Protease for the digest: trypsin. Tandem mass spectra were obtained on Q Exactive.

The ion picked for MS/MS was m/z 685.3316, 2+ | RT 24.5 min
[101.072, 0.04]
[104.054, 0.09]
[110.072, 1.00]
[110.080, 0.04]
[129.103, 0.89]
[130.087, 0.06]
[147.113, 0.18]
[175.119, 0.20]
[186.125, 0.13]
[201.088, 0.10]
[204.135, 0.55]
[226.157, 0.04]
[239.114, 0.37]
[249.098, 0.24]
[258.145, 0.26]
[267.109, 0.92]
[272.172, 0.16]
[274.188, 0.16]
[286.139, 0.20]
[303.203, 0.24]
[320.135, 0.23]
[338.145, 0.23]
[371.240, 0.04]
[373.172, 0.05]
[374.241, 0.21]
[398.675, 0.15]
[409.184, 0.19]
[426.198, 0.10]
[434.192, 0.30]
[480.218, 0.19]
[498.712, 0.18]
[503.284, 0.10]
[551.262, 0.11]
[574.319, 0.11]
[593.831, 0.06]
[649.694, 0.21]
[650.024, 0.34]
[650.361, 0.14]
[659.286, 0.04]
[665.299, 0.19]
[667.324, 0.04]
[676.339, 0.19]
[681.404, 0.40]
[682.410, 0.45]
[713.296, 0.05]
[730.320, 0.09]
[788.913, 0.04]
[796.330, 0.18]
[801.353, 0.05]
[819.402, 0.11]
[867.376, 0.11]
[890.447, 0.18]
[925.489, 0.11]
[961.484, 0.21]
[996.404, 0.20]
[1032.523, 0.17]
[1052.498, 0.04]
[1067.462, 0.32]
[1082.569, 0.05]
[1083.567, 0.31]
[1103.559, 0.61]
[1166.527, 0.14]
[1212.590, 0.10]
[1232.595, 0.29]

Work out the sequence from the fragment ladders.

Precursor: m/z 685.3316; charge: 2+; neutral mass: 1368.649 Da.

y ladder as read from the C-terminus, with water plus a proton (19.018) as the base:
y1 147.113: +128.095 = K
y2 204.135: +57.022 = G
y3 303.203: +99.068 = V
y4 374.241: +71.038 = A
y5 503.284: +129.043 = E
y6 574.319: +71.035 = A
y8 819.402: +245.083 = a gap that could be M + N
y9 890.447: +71.045 = A
y10 961.484: +71.037 = A
y11 1032.523: +71.039 = A
y12 1103.559: +71.036 = A
y13 1232.595: +129.036 = E
The whole peptide (MH+) lies 137.06 above the last y ion, matching H

b ions, from the N-terminus, starting at a proton (1.007):
b2 267.109: +266.102 = a gap that could be E + H
b3 338.145: +71.036 = A
b4 409.184: +71.039 = A
b5 480.218: +71.034 = A
b6 551.262: +71.044 = A
b7 665.299: +114.037 = N
b8 796.330: +131.031 = M
b9 867.376: +71.046 = A
b10 996.404: +129.028 = E
b12 1166.527: +170.123 = a gap that could be A + V, or G + L/I
Interval from the last b ion to the full peptide (MH+ less H2O): 185.12 = a gap that could be G + K

Calculated mass 1368.646 Da; matched peptide HEAAAANMAEAVGK.

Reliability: very strong, 99%
Interpreted peaks: 110.072 = H immonium | 267.109 = b(2) | 129.103 = y(1)-H2O | 1103.559 = y(12) | 204.135 = y(2) | 239.114 = a(2) | 1067.462 = b(11) | 434.192 = b(9)++ | 1232.595 = y(13) | 249.098 = b(2)-H2O | 303.203 = y(3) | 338.145 = b(3) | 320.135 = b(3)-H2O | 961.484 = y(10) | 374.241 = y(4) | 996.404 = b(10) | 409.184 = b(4) | 665.299 = b(7) | 480.218 = b(5) | 147.113 = y(1) | 796.330 = b(8) | 890.447 = y(9) | 498.712 = b(10)++ | 1032.523 = y(11) | 398.675 = b(8)++ | 1166.527 = b(12) | 186.125 = y(2)-H2O | 574.319 = y(6) | 867.376 = b(9) | 819.402 = y(8) | 551.262 = b(6) | 503.284 = y(5) | 201.088 = internal EA | 104.054 = M immonium | 130.087 = y(1)-NH3